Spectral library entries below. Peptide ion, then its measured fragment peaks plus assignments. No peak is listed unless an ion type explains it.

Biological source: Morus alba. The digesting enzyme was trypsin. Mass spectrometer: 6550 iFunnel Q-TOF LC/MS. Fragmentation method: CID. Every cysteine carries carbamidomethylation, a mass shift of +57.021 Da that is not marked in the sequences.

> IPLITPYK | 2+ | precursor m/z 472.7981
70.0638 142 Imm-P
86.0956 840 Imm-L/I
183.1459 120 a2
211.1411 96 b2
310.1733 136 y2
407.2328 187 y3
416.2505 999 y7^2+
508.2748 152 y4
604.3348 142 y5-NH3
621.3608 190 y5
734.4413 234 y6
831.4946 220 y7
Certainty: 0.99

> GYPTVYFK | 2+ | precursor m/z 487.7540
136.0748 181 Imm-Y
193.0968 951 a2
201.1218 32 int. TV
221.0927 82 b2
294.1790 28 y2
377.7078 999 y6^2+
410.2066 27 int. VYF
457.2461 82 y3
479.2387 37 precursor-NH3^2+
556.3141 60 y4
657.3618 30 y5
754.4113 573 y6
Certainty: 0.99

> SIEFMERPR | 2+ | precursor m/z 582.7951
70.0639 999 Imm-P
84.0434 656 Imm-E-H2O
86.0954 426 Imm-L/I
175.1182 392 y1
201.1239 349 b2
272.1729 505 y2
330.1642 431 b3
418.2192 773 y6^2+
540.2907 221 y4-NH3
671.3199 247 y5-NH3
990.4621 221 b8
Certainty: 0.90

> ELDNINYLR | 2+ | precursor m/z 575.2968
86.0944 999 Imm-L/I
136.0729 285 Imm-Y
215.1391 398 a2
288.2023 317 y2
340.1489 253 b3-H2O
451.2602 258 y3
565.3120 805 y4
567.2709 296 b5-H2O
661.3654 280 y5-NH3
907.4637 248 y7
Certainty: 0.98